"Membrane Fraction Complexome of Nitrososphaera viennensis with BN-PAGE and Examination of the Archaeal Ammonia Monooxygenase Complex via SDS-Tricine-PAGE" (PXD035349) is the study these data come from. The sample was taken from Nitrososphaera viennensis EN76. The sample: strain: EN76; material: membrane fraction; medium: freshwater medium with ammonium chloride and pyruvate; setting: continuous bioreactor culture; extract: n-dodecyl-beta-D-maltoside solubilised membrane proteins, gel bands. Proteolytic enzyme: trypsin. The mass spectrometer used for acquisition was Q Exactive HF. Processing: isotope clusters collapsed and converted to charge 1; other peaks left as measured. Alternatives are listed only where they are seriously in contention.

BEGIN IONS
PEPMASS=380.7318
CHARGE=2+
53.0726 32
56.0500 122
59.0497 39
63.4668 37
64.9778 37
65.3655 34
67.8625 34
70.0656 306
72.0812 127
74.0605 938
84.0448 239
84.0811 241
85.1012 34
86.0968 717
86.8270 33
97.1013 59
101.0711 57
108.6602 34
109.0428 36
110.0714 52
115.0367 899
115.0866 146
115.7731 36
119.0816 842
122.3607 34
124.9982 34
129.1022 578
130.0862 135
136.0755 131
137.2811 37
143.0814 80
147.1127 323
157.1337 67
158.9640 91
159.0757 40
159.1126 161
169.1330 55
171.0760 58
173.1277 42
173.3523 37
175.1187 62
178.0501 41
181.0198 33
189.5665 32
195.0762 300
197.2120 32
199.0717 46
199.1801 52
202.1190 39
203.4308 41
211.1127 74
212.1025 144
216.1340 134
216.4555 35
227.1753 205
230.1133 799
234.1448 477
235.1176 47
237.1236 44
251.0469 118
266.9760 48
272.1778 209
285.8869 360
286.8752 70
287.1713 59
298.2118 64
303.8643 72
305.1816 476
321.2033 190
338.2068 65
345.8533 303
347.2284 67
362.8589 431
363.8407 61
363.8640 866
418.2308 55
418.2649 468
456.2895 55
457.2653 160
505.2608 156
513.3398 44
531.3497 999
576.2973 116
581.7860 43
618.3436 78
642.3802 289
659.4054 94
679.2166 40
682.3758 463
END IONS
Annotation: 147.1127 = y1 +K | 234.1448 = y2 +S | 305.1816 = y3 +A | 418.2649 = y4 +L | 531.3497 = y5 +I | 659.4054 = y6 +Q | 230.1133 = b2 +TQ | 129.1022 = y1-18 | 130.0862 = y1-17 | 216.1340 = y2-18 | 287.1713 = y3-18 | 513.3398 = y5-18 | 642.3802 = y6-17 | 321.2033 = y6-18^2 | 212.1025 = b2-18 | 74.0605 = a1 | 202.1190 = a2 | 298.2118 = int. ILA | 84.0448 = Imm-Q-17 | 84.0811 = Imm-K-17 | 86.0968 = Imm-L/I | 101.0711 = Imm-Q
Potential peptides:
1. TQILASK - almost certain
PTMs: none
Mass error: -0.0 ppm
Backbone bonds with an ion: 6 of 6
Stretches of unproven order: none